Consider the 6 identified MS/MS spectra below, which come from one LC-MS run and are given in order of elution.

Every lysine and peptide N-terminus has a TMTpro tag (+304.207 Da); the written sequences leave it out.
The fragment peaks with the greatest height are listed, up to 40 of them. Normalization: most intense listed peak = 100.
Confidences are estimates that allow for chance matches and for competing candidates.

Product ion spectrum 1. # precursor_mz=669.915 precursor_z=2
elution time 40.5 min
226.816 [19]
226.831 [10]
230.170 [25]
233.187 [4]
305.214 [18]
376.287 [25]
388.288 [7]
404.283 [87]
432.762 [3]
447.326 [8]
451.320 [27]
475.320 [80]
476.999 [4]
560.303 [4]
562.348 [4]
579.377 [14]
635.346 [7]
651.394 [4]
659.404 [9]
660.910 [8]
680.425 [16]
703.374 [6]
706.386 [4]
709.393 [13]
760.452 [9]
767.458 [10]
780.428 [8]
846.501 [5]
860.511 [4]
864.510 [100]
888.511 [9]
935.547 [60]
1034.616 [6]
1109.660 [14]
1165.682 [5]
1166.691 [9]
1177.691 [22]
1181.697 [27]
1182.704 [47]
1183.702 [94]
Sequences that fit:
1) VAPSTQK	very strong
PTMs: only the fixed ones
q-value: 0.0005
Measured neutral mass: 1337.815 Da
Peak assignments:
mz,ion
305.214,tag ion
376.287,a1
404.283,b1
432.762,y5 2+
447.326,a2
451.320,y1
475.320,b2
562.348,y2-NH3
579.377,y2
659.404,b4
660.910,prec-H2O 2+
680.425,y3
760.452,b5
767.458,y4
846.501,y5-H2O
860.511,a6
864.510,y5
888.511,b6
935.547,y6

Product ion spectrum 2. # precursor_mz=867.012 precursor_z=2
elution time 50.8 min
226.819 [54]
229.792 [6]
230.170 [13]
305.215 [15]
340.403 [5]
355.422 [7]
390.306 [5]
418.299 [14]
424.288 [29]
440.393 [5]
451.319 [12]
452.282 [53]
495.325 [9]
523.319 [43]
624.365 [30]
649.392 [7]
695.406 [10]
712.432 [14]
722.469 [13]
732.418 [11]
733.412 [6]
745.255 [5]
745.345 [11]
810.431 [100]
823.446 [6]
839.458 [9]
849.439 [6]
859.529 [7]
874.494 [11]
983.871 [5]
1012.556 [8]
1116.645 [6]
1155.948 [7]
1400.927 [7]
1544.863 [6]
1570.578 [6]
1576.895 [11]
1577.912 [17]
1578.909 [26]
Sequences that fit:
1) LQADAAHSALK	strong
PTMs: only the fixed ones
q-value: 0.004
Measured neutral mass: 1732.009 Da
Peak assignments:
mz,ion
305.215,tag ion
390.306,a1
418.299,b1
451.319,y1
722.469,y4
732.418,b4
859.529,y5
874.494,b6
1116.645,y8

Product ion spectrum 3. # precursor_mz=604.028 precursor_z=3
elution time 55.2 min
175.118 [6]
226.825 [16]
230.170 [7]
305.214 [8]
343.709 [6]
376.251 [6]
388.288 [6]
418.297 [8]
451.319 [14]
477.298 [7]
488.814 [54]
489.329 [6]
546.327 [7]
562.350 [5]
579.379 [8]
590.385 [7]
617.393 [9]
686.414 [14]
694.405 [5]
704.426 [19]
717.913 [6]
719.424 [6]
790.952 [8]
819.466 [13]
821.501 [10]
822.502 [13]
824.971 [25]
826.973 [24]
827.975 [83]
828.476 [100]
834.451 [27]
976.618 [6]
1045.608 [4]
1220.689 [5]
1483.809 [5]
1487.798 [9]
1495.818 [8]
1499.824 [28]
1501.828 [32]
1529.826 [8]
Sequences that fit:
1) ATLEDLGQAKR	very strong
PTMs: only the fixed ones
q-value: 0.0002
Measured neutral mass: 1809.062 Da
Peak assignments:
mz,ion
175.118,y1
305.214,tag ion
376.251,b1
477.298,b2
488.814,y6 2+
546.327,y7 2+
590.385,b3
717.913,y10 2+
719.424,b4
834.451,b5
976.618,y6
1220.689,y8

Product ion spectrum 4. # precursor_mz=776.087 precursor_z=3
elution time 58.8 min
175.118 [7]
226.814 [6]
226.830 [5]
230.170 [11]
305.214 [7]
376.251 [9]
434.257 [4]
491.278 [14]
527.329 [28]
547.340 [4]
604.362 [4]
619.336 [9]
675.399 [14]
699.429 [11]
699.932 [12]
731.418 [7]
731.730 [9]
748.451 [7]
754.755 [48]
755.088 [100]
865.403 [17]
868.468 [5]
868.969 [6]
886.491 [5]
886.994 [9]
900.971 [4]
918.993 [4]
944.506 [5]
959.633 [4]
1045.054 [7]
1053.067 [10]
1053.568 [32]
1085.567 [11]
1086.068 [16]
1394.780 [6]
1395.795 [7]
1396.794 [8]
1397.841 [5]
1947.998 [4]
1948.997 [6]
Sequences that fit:
1) ADGAMDAGNM[Oxidation]LKPALAR	strong
PTMs: oxidation on M10
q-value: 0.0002
Measured neutral mass: 2325.239 Da
Peak assignments:
mz,ion
175.118,y1
305.214,tag ion
376.251,b1
491.278,b2
527.329,y5
619.336,b4
754.755,prec-CH4SO 3+
755.088,prec-CH4SO 3+ iso1
865.403,b6
959.633,y6

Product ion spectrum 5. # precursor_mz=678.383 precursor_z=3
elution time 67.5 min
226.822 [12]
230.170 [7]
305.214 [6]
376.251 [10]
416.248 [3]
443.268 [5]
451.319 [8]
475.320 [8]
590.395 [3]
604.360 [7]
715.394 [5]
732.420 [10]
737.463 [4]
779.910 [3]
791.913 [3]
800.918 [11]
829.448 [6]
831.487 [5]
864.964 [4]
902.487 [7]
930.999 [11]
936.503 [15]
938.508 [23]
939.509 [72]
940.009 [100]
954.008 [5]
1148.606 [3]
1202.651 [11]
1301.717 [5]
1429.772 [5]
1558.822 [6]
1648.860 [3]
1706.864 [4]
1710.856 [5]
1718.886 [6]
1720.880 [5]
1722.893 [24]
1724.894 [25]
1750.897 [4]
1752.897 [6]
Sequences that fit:
1) AVEQVSTEMFRK	very strong
PTMs: only the fixed ones
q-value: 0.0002
Measured neutral mass: 2032.127 Da
Peak assignments:
mz,ion
305.214,tag ion
376.251,b1
443.268,y4 2+
451.319,y1
475.320,b2
590.395,y2-NH3
604.360,b3
715.394,y9 2+
732.420,b4
737.463,y3-NH3
779.910,y10 2+
791.913,b11 2+
829.448,y11 2+
831.487,b5
1148.606,b8
1202.651,y7
1301.717,y8
1429.772,y9
1558.822,y10

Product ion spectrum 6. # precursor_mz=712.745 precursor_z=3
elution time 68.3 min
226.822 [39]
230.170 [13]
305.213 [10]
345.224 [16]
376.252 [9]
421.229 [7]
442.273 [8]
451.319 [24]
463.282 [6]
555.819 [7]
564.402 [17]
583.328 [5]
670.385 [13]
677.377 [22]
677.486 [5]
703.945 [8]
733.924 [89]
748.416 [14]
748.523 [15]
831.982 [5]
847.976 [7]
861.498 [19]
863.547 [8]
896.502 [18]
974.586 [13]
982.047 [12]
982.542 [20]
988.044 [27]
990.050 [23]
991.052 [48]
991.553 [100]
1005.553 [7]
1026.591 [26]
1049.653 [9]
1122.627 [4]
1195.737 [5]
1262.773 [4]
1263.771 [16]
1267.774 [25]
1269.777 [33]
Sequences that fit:
1) HLDGNIRPQTILELGR	strong
PTMs: only the fixed ones
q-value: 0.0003
Measured neutral mass: 2135.213 Da
Peak assignments:
mz,ion
305.213,tag ion
345.224,y3
421.229,b5 2+
442.273,b1
555.819,b7 2+
670.385,b3
733.924,y13 2+
831.982,b12 2+
847.976,y15 2+
896.502,b13 2+
1026.591,y9
Further peaks fit a co-eluting peptide: ASVDAILK [z=2] - y1 451.319, b2 463.282, y2 564.402, b4 677.377, y3 677.486, b5 748.416, y4 748.523, b6 861.498, y5 863.547, b7 974.586, y7 1049.653

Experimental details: The protease used was trypsin. Spectra from Orbitrap Fusion Lumos.